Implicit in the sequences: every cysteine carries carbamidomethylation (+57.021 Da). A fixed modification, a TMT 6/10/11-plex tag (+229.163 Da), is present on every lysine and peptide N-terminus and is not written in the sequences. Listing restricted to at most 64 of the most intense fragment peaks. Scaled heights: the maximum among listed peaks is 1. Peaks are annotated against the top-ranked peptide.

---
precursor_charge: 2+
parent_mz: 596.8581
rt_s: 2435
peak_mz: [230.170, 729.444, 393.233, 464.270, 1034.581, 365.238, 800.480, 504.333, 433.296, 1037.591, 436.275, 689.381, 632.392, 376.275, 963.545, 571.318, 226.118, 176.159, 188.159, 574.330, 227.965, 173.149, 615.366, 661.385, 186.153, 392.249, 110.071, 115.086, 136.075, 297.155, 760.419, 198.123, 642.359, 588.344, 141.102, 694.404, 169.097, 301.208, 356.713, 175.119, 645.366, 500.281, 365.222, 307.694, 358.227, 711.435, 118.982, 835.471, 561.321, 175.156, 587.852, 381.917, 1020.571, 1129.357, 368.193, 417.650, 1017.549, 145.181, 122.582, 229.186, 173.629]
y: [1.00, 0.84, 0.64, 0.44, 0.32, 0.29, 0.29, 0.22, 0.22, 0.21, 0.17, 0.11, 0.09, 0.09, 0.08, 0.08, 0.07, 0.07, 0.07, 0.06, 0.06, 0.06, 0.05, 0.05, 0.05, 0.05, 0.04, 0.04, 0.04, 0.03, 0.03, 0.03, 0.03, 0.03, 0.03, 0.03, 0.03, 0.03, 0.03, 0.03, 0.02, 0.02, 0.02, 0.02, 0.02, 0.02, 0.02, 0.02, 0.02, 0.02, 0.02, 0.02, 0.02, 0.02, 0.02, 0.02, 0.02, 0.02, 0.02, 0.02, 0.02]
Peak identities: 376.275: y1+, 433.296: y2+, 504.333: y3+, 632.392: y4+, 729.444: y5+, 365.222: y5++, 800.480: y6+, 393.233: b1+, 464.270: b2+, 561.321: b3+, 689.381: b4+, 760.419: b5+, 615.366: y4-NH3+, 356.713: y5-NH3++, 365.238: a1+, 436.275: a2+, 661.385: a4+, 587.852: prec-H2O++, 588.344: prec-NH3++, 141.102: int. AP-CO, 169.097: int. AP, 198.123: int. PQ-CO, 226.118: int. PQ, 297.155: int. APQ, 368.193: int. APQA, 136.075: imm Y, 230.170: tag ion
Candidates:
#1 YAPQAGK [0.99]
PTMs: only the fixed ones
Chemical formula: C49[13C]8H91N11[15N]2O14
Matched intensity: 75%
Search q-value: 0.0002
Organism: Drosophila melanogaster

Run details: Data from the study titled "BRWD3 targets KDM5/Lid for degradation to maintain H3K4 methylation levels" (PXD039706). The analysed material came from Drosophila melanogaster. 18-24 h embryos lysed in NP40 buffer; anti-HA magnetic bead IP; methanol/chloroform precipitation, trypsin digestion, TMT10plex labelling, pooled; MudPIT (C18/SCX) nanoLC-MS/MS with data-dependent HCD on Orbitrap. Experimental condition: material: embryos; time: 18-24 h after egg laying; extract: anti-HA immunoprecipitation; mixed conditions: BRWD3-HA IP and Oregon-R control IP, 3 replicates each. Peptides were produced with trypsin as the protease. Spectra were acquired by HCD fragmentation; the instrument was Orbitrap Fusion.